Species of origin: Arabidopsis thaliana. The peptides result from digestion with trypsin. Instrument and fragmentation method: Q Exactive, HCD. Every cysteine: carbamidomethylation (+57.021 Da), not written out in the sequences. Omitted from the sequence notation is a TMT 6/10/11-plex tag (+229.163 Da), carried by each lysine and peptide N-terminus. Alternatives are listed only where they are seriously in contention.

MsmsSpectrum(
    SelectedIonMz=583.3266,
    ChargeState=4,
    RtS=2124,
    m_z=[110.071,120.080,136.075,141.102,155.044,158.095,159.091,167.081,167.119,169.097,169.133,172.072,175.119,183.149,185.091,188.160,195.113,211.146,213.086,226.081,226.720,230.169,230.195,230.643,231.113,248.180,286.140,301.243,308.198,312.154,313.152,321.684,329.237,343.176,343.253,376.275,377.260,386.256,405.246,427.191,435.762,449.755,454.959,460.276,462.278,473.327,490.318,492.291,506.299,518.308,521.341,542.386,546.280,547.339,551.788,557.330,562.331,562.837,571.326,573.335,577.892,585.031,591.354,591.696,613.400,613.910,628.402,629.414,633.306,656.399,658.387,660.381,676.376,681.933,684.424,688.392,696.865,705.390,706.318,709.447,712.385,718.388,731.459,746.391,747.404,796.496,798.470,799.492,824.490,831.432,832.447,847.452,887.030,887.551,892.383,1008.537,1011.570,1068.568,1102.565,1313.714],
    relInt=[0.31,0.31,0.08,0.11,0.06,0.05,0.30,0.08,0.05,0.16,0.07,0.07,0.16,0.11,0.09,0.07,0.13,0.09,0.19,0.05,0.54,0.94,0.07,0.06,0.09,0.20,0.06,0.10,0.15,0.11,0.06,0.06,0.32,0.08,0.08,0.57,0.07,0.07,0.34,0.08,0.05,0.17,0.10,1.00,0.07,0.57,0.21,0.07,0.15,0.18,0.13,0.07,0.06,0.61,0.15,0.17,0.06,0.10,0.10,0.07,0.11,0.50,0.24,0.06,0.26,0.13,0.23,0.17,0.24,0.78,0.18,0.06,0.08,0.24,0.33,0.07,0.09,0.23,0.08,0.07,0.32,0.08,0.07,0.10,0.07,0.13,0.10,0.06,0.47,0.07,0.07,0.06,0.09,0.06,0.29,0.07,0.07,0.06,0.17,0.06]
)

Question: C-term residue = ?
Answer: Lysine (K)

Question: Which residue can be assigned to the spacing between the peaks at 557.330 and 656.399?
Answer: Delta = 99.069; match: valine (V) (residue mass 99.068).

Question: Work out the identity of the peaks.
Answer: y(1) +K = 376.275 | y(2) +N = 490.318 | y(3) +G = 547.339 | y(4) +E = 676.376 | y(6) +GN = 847.452 | y(9) +PSA = 1102.565 | y(9)++ = 551.788 | b(1) +V = 329.237 | b(2) +M = 460.276 | b(3) +P = 557.330 | b(4) +V = 656.399 | b(6) +PA = 824.490 | y(12)-NH3++ = 696.865 | a(1) = 301.243 | a(4) = 628.402 | a(6) = 796.496 | internal-PPL = 308.198 | internal-PSAG = 313.152 | internal-PPPL = 405.246 | internal-PSAGN = 427.191 | internal-PAPPPL = 573.335 | intact tag = 230.169 | a(4) isotope = 629.414

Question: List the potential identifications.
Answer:
1. VMPVPAPPPLPSAGNEGNK	0.99

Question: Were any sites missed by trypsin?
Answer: No, none.